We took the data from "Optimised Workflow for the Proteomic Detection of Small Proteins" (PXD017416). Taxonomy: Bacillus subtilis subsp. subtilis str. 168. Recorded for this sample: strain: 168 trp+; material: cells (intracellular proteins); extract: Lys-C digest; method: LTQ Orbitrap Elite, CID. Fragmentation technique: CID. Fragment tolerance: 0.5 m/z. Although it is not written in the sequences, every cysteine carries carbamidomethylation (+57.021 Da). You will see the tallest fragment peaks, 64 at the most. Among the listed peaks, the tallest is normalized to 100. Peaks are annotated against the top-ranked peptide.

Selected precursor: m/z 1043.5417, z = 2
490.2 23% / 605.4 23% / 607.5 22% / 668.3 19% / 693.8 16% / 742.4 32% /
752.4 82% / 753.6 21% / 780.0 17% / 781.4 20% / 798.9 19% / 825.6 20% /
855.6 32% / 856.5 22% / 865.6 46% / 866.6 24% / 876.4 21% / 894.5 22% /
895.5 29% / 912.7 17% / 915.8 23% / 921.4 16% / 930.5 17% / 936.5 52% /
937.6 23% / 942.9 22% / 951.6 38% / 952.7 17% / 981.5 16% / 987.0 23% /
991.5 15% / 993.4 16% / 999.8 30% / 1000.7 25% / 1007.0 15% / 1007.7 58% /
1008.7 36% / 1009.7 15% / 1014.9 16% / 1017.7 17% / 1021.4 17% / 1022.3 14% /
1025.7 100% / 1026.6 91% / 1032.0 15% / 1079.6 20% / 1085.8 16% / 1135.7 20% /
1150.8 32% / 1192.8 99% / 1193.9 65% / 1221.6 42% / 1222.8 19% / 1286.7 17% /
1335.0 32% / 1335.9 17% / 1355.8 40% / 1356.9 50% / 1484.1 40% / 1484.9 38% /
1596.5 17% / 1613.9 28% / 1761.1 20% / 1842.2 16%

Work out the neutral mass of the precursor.
It is 2085.069 Da, since (m/z − 1.00728) × 2 gives that value.

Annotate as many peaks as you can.
y4: 490.2
y5: 605.4
y6: 752.4
y7: 865.6
y8: 936.5
y9: 1007.7
y10: 1135.7
y11: 1192.8
y12: 1355.8
y13: 1484.1
y13²⁺: 742.4
b8: 894.5
b9: 951.6
b10: 1079.6
b11: 1150.8
b12: 1221.6
b13: 1335.0
b8-H2O: 876.4
y6 M+1: 753.6
y8 M+1: 937.6
b9 M+1: 952.7
y9 M+1: 1008.7
y11 M+1: 1193.9
b12 M+1: 1222.8
b13 M+1: 1335.9
y13 M+1: 1484.9

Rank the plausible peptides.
{"IAAAFEQYGQAAIFDMIVK": "99%"}